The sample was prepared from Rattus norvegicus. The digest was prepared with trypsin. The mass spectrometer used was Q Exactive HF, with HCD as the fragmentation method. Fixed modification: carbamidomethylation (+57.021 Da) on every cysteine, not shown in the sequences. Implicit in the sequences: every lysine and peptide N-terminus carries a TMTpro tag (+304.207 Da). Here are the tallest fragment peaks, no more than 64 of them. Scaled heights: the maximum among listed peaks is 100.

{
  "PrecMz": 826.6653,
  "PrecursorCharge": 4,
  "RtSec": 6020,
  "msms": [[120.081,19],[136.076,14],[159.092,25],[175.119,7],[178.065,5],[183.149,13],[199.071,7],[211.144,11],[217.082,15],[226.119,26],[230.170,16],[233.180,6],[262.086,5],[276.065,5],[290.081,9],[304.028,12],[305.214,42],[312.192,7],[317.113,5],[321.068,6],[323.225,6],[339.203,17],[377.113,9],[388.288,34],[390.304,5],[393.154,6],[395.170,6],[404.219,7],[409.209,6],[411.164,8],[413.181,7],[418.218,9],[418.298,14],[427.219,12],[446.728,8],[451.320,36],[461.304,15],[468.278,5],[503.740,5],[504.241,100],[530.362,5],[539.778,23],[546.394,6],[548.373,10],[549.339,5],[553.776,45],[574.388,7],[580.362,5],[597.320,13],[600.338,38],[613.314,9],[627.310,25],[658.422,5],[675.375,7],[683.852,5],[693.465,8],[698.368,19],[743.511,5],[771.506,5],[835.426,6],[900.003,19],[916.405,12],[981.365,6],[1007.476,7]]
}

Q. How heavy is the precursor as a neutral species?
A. 3302.632 Da, which is the difference m/z − 1.00728 multiplied by 4.

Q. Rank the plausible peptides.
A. YETHGDVFIKPQLWPLTDCCES
Est. probability: 0.99
Next best: n/a

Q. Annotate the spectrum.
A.
  120.081 immonium F
  136.076 immonium Y
  159.092 immonium W
  183.149 int PL-CO
  211.144 int PL
  217.082 y(2)-H2O
  226.119 int PQ
  262.086 int CE-CO
  276.065 int DC
  290.081 int CE
  305.214 whole tag
  312.192 int PLT
  321.068 int CC
  339.203 int PQL
  377.113 y(3)-H2O
  409.209 b(4)-H2O++
  411.164 int THGD
  418.218 b(4)++
  427.219 int PLTD
  446.728 b(5)++
  468.278 b(1)
  504.241 b(6)++
  530.362 int KP
  546.394 int IK
  553.776 b(7)++
  597.320 b(2)
  600.338 b(10)+++
  627.310 b(8)++
  658.422 int KPQ
  675.375 b(12)+++
  683.852 b(9)++
  693.465 int FIK
  698.368 b(3)
  771.506 int IKPQ
  835.426 b(4)
  900.003 b(10)++
  981.365 y(8)
  1007.476 b(6)